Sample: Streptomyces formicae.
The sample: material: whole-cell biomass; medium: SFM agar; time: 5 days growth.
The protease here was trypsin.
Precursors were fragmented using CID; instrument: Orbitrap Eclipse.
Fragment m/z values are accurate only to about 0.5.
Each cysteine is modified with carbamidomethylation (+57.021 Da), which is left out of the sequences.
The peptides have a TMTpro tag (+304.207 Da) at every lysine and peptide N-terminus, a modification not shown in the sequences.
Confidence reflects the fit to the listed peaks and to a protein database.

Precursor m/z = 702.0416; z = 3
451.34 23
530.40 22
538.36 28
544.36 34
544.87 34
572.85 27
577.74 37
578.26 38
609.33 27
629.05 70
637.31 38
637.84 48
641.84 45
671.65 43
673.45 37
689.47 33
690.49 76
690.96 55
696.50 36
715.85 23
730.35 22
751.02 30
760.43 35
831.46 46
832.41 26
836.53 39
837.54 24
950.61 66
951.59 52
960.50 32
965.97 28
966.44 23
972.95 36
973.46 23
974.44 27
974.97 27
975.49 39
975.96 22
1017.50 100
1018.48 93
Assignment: ALSLFNHGEANAASIER
How sure: 0.99
Close rivals: -
PTMs: only the fixed ones; Formula: C85[13C]7H147N25[15N]2O29; Monoisotopic mass: 2103.1034 Da; Precursor mass error: -0.2 ppm; Share of listed intensity explained: 38%; Protein: Uncharacterized protein (KY5_6407c, A0A291QJ05); Protein positions: 477-493; Species: Streptomyces formicae; Order not shown by the fragments: A1-L4, A12-E16
What each peak is: y7 (760.43); y8 (831.46); y9 (960.50); y10 (1017.50); y11^2+ (578.26); b4 (689.47); b5 (836.53); b6 (950.61); b7^2+ (544.36); b8^2+ (572.85); b9^2+ (637.84); b11^2+ (730.35); b16^2+ (965.97); y8 M+1 (832.41); b5 M+1 (837.54)